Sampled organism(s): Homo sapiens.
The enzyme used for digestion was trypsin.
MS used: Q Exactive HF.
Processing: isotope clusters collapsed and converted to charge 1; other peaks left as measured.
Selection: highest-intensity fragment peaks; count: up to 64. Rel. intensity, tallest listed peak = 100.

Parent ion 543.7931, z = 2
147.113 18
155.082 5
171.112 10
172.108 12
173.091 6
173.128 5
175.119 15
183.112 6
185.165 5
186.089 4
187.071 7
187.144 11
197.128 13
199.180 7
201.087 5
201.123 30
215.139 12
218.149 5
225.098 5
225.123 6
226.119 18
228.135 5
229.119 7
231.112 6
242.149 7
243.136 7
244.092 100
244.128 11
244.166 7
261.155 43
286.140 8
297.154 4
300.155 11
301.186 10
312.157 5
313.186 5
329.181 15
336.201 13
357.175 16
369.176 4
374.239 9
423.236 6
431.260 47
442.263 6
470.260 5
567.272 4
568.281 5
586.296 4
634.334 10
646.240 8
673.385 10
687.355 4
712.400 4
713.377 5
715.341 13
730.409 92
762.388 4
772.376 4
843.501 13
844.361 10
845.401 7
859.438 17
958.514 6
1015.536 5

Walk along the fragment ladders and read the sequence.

Precursor (2+) at m/z 543.7931: neutral mass 1085.572 Da.

Reading the y ions from the C-terminus, with water plus a proton (19.018) as the start:
y1 147.113: +128.095 = K
y2 261.155: +114.042 = N
y3 374.239: +113.084 = L/I
y4 431.260: +57.021 = G
y6 673.385: +242.125 = a gap, perhaps E + L/I, or K + N
y7 730.409: +57.024 = G
y8 843.501: +113.092 = L/I
y9 958.514: +115.013 = D
y10 1015.536: +57.022 = G
Difference between MH+ and the last y ion: 71.04 = A

b series | from N-terminus | start H+ (1.007):
b(n) 244.092: +243.085 = a gap, perhaps D + Q, or E + N, or G + W
b(n) 357.175: +113.083 = L/I

Reading, N- to C-terminus: AGDLG{242.125}GLNK (unresolved stretches are given as masses). L is written for L/I.

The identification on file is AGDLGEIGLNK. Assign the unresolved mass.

- EI: calculated 242.127, observed 242.125
Calculated mass 1085.572 Da; observed 1085.572 Da.

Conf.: confident, 99%
Annotated peaks: b3 (244.092) | y7 (730.409) | y4 (431.260) | y2 (261.155) | internal DL-CO (201.123) | y1 (147.113) | b4 (357.175) | a4 (329.181) | y8 (843.501) | internal EI-CO (215.139) | internal LGE (300.155) | y2-NH3 (244.128) | internal LG (171.112) | y6 (673.385) | y3 (374.239) | internal GDL (286.140) | internal GE (187.071) | internal EI (243.136) | internal DL (229.119) | y9 (958.514) | internal EI-H2O (225.123) | internal LN (228.135) | y7-NH3 (713.377) | y10 (1015.536) | y7-H2O (712.400)